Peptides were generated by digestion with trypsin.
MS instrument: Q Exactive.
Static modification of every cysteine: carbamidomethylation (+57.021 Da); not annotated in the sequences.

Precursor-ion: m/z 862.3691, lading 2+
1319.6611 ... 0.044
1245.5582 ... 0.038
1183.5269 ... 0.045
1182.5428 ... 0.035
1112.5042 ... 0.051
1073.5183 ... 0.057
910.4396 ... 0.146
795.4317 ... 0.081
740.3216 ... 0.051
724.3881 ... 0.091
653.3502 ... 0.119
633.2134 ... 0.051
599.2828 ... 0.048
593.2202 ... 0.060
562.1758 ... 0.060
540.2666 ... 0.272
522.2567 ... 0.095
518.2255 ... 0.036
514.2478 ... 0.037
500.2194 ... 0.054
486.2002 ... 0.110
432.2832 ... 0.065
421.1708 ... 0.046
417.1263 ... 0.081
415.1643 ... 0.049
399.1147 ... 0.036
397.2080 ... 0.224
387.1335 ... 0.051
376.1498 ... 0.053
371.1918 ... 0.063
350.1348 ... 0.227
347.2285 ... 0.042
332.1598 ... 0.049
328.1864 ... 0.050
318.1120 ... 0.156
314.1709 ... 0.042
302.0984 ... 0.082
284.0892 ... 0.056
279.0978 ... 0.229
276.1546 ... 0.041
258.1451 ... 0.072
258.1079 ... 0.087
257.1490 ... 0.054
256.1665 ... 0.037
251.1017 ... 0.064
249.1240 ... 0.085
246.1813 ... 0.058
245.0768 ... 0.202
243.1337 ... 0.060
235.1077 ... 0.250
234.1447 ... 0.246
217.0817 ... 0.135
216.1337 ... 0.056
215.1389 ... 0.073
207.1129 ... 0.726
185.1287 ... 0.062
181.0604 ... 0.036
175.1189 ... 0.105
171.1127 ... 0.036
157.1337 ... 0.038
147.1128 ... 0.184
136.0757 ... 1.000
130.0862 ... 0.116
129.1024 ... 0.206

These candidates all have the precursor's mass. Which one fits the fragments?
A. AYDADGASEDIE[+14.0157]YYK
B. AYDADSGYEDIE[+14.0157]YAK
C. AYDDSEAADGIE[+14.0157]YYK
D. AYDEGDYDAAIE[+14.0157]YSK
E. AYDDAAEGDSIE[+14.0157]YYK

AYDEGDYDAAIE[+14.0157]YSK, option D.

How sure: 90%
Fragment ions:
129.1024: y_1-H2O
130.0862: y_1-NH3
136.0757: Y immonium
147.1128: y_1
157.1337: internal AI-CO
185.1287: internal AI
207.1129: a_2
216.1337: y_2-H2O
217.0817: internal DE-CO
234.1447: y_2
235.1077: b_2
245.0768: internal DE
251.1017: internal YS
256.1665: internal AAI
257.1490: internal IE[+14.0157]
258.1079: internal DAA
279.0978: internal YD
284.0892: internal DEG-H2O
302.0984: internal DEG
328.1864: internal AIE[+14.0157]
350.1348: b_3
371.1918: internal DAAI
397.2080: y_3
417.1263: internal DEGD
421.1708: internal YDAA
522.2567: y_4-H2O
540.2666: y_4
633.2134: b_6-H2O
653.3502: y_5
724.3881: y_6
795.4317: y_7
1073.5183: y_9
1245.5582: y_11